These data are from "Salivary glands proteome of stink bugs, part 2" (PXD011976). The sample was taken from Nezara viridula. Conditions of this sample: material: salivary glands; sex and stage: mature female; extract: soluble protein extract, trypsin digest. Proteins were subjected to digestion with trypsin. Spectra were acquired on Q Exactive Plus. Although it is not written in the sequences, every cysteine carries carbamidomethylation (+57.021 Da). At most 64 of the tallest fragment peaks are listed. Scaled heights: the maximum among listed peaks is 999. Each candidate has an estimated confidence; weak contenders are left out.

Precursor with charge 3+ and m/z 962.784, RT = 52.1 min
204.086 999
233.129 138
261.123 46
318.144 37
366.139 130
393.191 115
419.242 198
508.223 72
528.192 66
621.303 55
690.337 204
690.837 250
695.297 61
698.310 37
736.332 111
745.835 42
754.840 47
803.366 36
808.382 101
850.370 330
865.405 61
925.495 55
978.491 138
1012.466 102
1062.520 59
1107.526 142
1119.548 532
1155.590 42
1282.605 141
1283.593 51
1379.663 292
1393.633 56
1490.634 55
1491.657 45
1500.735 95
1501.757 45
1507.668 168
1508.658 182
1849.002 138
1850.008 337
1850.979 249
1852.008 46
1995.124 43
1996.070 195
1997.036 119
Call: VDLHDDLGLEGNDNPYGVLNDIDSMR
Conf.: high, 90%
Elemental formula: C121H188N34O46S
Calculated mass: 2885.3138 Da
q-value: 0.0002
Observed mass: 2885.330 Da
What each peak is:
233.129	b4^2
261.123	int(PY)
318.144	int(PYG)
393.191	y3
508.223	y4
621.303	y5
690.337	y12^2
690.837	y12^2 13C
695.297	b6
736.332	y6
745.835	b14-17^2
808.382	b7
850.370	y7
865.405	b8
978.491	b9
1062.520	y9
1107.526	b10
1119.548	y10
1282.605	y11
1379.663	y12
1393.633	b13
1490.634	b14-17
1507.668	b14